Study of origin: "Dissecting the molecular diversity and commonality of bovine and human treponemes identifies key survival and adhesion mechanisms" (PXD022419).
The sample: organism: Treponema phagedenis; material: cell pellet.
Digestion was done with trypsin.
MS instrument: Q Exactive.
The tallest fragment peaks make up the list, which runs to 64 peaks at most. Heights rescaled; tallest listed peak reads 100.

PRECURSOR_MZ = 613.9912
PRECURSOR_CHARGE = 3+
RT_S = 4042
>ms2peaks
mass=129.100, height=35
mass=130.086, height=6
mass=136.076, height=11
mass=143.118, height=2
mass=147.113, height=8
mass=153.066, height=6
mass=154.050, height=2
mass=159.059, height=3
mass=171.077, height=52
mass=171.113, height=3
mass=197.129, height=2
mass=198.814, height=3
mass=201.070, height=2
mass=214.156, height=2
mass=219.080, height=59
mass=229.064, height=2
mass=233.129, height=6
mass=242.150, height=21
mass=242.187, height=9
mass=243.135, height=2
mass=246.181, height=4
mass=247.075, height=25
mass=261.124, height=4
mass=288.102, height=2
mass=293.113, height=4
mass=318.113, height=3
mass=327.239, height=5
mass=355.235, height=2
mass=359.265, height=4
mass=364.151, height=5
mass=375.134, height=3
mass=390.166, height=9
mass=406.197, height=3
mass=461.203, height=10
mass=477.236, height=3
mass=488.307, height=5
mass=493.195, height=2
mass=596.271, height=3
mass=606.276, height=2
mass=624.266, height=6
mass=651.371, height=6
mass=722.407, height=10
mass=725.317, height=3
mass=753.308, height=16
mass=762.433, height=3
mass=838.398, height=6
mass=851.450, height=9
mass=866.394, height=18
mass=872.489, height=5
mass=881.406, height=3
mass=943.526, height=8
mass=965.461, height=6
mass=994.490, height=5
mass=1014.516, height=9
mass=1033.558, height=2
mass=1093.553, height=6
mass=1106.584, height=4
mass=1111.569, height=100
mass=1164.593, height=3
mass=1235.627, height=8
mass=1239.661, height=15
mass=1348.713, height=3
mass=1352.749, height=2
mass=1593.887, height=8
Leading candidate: DMAGLLKPYEAYELVK [0.99]
Modifications: none
Elemental formula: C85H134N18O25S
Calculated mass: 1838.9488 Da
Precursor mass error: +1.6 ppm
Share of listed intensity explained: 67%
Bonds covered: 14 of 15
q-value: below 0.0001
From protein: Oxaloacetate decarboxylase alpha chain (oadA, A0A0B7GW12)
Observed mass: 1838.952 Da
Residues the ladder does not order: D1-M2
Fragment annotation: y1 +K (147.11), y2 +V (246.18), y3 +L (359.27), y4 +E (488.31), y5 +Y (651.37), y6 +A (722.41), y7 +E (851.45), y8 +Y (1014.52), y9 +P (1111.57), y10 +K (1239.66), y11 +L (1352.75), y14 +AGL (1593.89), b2 +DM (247.08), b3 +A (318.11), b4 +G (375.13), y1-NH3 (130.09), y9-H2O (1093.55), b2-H2O (229.06), a2 (219.08), internal-GL-CO (143.12), internal-GL (171.11), internal-PY-CO (233.13), internal-AGL (242.15), internal-LK (242.19), internal-EL (243.14), internal-PY (261.12), internal-YE (293.11), internal-AGLL (355.24), internal-YEA (364.15), internal-PYE (390.17), internal-YEL (406.20), internal-PYEA (461.20), internal-AYEL (477.24), internal-EAYE (493.20), internal-PYEAY (624.27), internal-PYEAYE (753.31), imm(Y) (136.08)